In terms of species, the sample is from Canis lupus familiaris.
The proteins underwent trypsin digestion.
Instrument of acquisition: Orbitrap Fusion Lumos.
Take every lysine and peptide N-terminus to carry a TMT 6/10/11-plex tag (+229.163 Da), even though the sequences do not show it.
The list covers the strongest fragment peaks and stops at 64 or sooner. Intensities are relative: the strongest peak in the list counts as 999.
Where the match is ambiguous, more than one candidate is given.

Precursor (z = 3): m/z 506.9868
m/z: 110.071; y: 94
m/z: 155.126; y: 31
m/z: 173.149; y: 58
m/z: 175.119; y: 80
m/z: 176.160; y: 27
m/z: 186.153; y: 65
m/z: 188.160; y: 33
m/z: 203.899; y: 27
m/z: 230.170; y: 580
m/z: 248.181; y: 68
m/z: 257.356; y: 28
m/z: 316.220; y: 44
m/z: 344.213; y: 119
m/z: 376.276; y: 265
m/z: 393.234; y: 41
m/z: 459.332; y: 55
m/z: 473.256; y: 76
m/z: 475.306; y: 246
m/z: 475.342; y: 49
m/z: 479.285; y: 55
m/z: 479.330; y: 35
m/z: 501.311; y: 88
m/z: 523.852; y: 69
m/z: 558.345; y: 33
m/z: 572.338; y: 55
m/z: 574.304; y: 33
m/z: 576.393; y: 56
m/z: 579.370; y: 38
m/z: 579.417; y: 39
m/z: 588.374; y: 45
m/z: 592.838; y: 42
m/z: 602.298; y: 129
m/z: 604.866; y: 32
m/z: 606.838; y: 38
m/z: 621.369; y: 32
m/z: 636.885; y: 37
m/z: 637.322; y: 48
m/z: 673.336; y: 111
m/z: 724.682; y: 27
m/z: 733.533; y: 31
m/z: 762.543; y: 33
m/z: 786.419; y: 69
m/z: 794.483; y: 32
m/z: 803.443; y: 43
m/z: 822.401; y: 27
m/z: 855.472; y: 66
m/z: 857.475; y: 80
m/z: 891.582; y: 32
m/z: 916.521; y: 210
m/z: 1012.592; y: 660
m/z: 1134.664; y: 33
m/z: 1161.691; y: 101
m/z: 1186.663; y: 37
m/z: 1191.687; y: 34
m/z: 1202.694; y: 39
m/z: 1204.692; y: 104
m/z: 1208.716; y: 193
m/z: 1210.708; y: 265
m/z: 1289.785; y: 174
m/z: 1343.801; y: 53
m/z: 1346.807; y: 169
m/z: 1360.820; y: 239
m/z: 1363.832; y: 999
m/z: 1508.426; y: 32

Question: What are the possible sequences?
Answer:
1. NEEALKK [near certain, 99%]

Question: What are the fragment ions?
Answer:
376.276  y1
733.533  y2
459.332  y4²⁺
523.852  y5²⁺
588.374  y6²⁺
344.213  b1
473.256  b2
602.298  b3
673.336  b4
786.419  b5
572.338  b6²⁺
579.370  y6-H2O²⁺
316.220  a1
574.304  a3
501.311  p-NH3³⁺
230.170  intact tag

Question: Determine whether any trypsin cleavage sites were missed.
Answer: After K6; 1 in total.